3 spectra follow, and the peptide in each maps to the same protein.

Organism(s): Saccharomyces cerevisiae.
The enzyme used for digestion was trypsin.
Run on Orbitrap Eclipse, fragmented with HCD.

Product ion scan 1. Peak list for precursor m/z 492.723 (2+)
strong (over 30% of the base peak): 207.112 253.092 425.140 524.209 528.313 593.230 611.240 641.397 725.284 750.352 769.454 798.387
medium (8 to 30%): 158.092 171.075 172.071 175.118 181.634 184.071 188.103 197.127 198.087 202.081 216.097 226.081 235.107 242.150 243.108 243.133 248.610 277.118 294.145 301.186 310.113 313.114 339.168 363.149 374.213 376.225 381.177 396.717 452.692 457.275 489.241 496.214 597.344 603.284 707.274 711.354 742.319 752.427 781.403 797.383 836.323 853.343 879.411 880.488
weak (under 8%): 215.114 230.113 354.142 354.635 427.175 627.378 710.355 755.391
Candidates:
1. DHGDVSNQL [secure, 99%]
Peaks accounted for: y2-18 at 242.150; y2-17 at 243.133; b2 at 253.092; b3 at 310.113; b7-18^2+ at 354.142; b7-17^2+ at 354.635; b7^2+ at 363.149; b4 at 425.140; b8^2+ at 427.175; a5 at 496.214; b5 at 524.209; b6-18 at 593.230; b6 at 611.240; b7-18 at 707.274; b7 at 725.284; b8 at 853.343

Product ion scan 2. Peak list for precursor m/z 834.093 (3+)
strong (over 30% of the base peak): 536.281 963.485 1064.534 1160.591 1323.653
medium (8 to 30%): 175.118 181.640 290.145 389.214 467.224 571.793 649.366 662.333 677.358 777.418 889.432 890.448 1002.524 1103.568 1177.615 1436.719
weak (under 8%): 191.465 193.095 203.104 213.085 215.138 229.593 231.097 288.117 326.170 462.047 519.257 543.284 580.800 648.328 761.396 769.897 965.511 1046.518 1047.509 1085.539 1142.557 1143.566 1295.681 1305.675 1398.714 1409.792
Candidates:
1. DITHPIPDLTGYITEGQIFVDR [secure, 99%]
Peaks accounted for: y1 at 175.118; int. TE-28 at 203.104; int. PD at 213.085; int. IT at 215.138; int. TE at 231.097; int. TEG at 288.117; y2 at 290.145; int. IPD at 326.170; y3 at 389.214; b4 at 467.224; y4-17 at 519.257; y4 at 536.281; b10-18^2+ at 543.284; b11-18^2+ at 571.793; b11^2+ at 580.800; y5 at 649.366; b12^2+ at 662.333; b6 at 677.358; y6 at 777.418; b8 at 889.432; y8 at 963.485; b9 at 1002.524; y9-18 at 1046.518; y9-17 at 1047.509; y9 at 1064.534; b10 at 1103.568; b11 at 1160.591; y10 at 1177.615; b12 at 1323.653

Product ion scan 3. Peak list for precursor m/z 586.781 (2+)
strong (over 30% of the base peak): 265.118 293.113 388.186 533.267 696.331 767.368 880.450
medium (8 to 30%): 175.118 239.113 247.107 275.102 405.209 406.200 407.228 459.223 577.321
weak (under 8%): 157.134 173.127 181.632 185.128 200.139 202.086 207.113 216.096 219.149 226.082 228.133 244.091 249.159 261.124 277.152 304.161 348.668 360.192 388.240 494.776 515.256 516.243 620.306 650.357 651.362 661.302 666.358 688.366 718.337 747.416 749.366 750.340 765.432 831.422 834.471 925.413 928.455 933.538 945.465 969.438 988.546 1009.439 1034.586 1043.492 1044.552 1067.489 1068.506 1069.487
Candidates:
1. EYLAYQTER [secure, 99%]
Peaks accounted for: int. LA-28 at 157.134; y1 at 175.118; int. LA at 185.128; int. YL-28 at 249.159; a2 at 265.118; b2-18 at 275.102; int. YL at 277.152; b2 at 293.113; y2 at 304.161; y5^2+ at 348.668; b3-18 at 388.186; y3 at 405.209; b3 at 406.200; b4-18 at 459.223; y4-18 at 515.256; y4-17 at 516.243; y4 at 533.267; y5 at 696.331; b6-18 at 750.340; y6 at 767.368; y7 at 880.450

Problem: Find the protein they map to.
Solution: V-type proton ATPase subunit B (VMA2, P16140).

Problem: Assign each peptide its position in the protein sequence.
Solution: EYLAYQTER (264-272), DITHPIPDLTGYITEGQIFVDR (341-362), DHGDVSNQL (395-403).

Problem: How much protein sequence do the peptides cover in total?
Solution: Sequence coverage is 8% (40 of 517 residues).